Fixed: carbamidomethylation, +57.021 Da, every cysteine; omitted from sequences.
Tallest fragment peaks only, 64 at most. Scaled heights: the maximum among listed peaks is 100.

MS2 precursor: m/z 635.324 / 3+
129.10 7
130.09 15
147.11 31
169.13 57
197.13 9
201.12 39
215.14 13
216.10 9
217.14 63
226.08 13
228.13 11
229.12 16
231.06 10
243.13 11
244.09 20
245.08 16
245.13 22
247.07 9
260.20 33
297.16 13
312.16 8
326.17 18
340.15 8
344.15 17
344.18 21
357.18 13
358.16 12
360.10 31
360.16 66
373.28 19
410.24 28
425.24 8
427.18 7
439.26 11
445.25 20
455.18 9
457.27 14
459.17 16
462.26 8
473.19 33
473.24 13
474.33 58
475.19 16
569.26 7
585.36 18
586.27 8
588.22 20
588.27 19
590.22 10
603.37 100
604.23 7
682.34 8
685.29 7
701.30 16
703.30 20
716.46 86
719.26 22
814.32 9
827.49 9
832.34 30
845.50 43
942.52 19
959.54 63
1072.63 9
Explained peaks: 147.11 -> y1+, 260.20 -> y2+, 373.28 -> y3+, 474.33 -> y4+, 603.37 -> y5+, 716.46 -> y6+, 845.50 -> y7+, 959.54 -> y8+, 1072.63 -> y9+, 245.13 -> b2+, 360.16 -> b3+, 473.24 -> b4+, 588.27 -> b5+, 703.30 -> b6+, 832.34 -> b7+, 129.10 -> y1-H2O+, 130.09 -> y1-NH3+, 585.36 -> y5-H2O+, 827.49 -> y7-H2O+, 942.52 -> y8-NH3+, 685.29 -> b6-H2O+, 814.32 -> b7-H2O+, 217.14 -> a2+, 445.25 -> a4+, 197.13 -> internal TL-H2O, 201.12 -> internal DI-CO, 215.14 -> internal TL, 216.10 -> internal NE-CO, 226.08 -> internal NE-H2O, 228.13 -> internal LN, 229.12 -> internal DI, 231.06 -> internal DD, 243.13 -> internal EL, 244.09 -> internal NE, 245.08 -> internal DE, 247.07 -> internal MD, 326.17 -> internal LET-H2O, 340.15 -> internal DEL-H2O, 344.15 -> internal DID, 344.18 -> internal LET, 357.18 -> internal ELN, 358.16 -> internal DEL, 360.10 -> internal DDE, 457.27 -> internal LETL, 459.17 -> internal DIDD, 473.19 -> internal IDDE, 475.19 -> internal MDID
What it could be: {"LMDIDDELNELETLIK": "almost certain"}
Share of listed intensity explained: 82%
Protein: Structural maintenance of chromosomes protein 2 (SMC2, P38989)
Position in protein: 884-899
Neutral mass: 1902.950 Da
Residues whose order the peaks leave open: L1-M2

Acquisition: The sample was taken from Saccharomyces cerevisiae. Conditions of this sample: material: recombinant full-length Sgo1 with condensin holo-complex; treatment: BS3 crosslinking; extract: gel band, GluC then trypsin digest. Proteolytic enzyme: trypsin. The mass spectrometer used for acquisition was Orbitrap Fusion Lumos.